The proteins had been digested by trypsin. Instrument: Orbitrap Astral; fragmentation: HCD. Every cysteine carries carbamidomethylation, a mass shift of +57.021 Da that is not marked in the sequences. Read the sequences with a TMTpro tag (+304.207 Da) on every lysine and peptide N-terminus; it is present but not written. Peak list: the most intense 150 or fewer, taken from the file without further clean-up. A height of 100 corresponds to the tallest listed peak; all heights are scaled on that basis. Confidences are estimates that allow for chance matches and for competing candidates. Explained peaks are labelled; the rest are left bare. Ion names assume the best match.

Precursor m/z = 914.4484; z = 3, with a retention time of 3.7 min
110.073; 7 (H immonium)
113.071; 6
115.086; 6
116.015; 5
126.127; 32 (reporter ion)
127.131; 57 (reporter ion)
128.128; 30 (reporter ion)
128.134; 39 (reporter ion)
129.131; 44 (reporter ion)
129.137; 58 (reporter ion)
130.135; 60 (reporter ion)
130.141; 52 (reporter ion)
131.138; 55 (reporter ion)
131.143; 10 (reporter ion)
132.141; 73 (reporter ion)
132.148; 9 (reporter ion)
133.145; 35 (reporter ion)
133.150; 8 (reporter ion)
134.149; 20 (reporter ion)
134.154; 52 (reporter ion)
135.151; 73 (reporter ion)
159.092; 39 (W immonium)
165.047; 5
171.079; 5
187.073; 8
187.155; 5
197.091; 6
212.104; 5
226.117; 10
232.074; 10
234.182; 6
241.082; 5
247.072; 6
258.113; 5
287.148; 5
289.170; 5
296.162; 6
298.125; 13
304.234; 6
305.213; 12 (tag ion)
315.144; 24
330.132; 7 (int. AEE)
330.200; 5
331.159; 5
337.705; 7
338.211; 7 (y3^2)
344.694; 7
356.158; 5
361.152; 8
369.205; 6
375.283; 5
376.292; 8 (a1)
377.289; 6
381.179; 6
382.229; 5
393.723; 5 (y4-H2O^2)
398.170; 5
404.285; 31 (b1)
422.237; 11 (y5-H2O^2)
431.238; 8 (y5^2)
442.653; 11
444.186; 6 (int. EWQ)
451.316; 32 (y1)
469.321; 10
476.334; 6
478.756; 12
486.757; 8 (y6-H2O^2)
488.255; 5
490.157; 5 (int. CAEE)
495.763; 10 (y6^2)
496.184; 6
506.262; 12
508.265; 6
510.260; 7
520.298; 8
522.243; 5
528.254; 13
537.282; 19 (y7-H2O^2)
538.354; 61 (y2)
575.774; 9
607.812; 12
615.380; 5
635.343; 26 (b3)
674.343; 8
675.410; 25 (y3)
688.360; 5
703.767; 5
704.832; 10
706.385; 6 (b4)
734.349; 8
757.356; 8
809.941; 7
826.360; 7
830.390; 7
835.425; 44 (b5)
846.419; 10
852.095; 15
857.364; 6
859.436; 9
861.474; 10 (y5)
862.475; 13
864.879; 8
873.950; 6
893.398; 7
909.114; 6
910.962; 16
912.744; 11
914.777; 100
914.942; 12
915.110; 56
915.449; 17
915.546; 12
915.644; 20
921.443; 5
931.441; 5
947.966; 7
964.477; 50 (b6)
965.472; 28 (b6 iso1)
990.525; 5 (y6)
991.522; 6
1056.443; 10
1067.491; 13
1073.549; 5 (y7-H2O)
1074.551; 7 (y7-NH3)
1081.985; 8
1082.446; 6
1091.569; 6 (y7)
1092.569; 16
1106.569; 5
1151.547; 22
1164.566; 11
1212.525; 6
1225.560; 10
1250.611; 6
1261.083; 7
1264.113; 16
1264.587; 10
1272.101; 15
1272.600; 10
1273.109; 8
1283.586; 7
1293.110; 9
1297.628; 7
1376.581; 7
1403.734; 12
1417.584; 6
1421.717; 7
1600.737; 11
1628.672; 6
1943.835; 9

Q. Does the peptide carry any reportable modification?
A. No reportable modification.

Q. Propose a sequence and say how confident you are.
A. VACAEEWQESRTEGEHSK (99%)

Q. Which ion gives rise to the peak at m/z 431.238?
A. The identity of the m/z 431.238 peak is y5^2: the last 5 residues (GEHSK), charge 2+.

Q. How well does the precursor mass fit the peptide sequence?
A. Taking 914.4530 as the calculated m/z, the error equals -5.0 ppm.

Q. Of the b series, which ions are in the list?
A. b1, b3, b4, b5 and b6.

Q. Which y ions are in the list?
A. y1, y2, y3, y5, y6 and y7.